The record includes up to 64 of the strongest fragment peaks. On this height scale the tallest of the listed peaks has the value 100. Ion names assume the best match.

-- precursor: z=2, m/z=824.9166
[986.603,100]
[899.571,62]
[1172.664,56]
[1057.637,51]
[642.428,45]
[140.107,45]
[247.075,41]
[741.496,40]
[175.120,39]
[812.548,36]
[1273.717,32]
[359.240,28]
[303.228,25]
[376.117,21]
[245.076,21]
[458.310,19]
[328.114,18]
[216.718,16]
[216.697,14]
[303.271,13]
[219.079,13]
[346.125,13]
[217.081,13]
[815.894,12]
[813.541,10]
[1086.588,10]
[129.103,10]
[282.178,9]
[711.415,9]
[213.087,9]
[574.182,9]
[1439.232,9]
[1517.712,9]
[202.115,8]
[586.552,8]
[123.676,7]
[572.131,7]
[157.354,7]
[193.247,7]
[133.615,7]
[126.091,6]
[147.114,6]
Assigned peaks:
m/z 175.12: y1
m/z 217.08: internal-TD
m/z 219.08: a2
m/z 245.08: internal-DE
m/z 247.08: b2
m/z 328.11: internal-DET-H2O
m/z 346.13: internal-DET
m/z 359.24: y2
m/z 376.12: b3
m/z 458.31: y3
m/z 574.18: b5-H2O
m/z 642.43: y4
m/z 741.50: y5
m/z 812.55: y6
m/z 815.89: prec-H2O^2+
m/z 899.57: y7
m/z 986.60: y8
m/z 1057.64: y9
m/z 1172.66: y10
m/z 1273.72: y11
Match: MDETDASSAVK(prop)VK(prop)R (confidence 90%)
Modified residues: propionylation on K11 and propionylation on K13 | Theoretical neutral mass: 1647.8138 Da | Mass error: +2.9 ppm | Bond coverage: 12 of 13 | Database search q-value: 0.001 | Protein match: TAR DNA-binding protein 43 (TARDBP, Q13148) | Location: 85-98 | Organism: Homo sapiens | Measured neutral mass: 1647.819 Da | Stretches of unproven order: M1-D2

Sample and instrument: The sample analysed here came from Homo sapiens. Conditions of this sample: strain: U2OS; material: cells (histone gel bands from total extract). Proteolysis: trypsin. MS2 spectra: HCD, acquired on Q Exactive HF.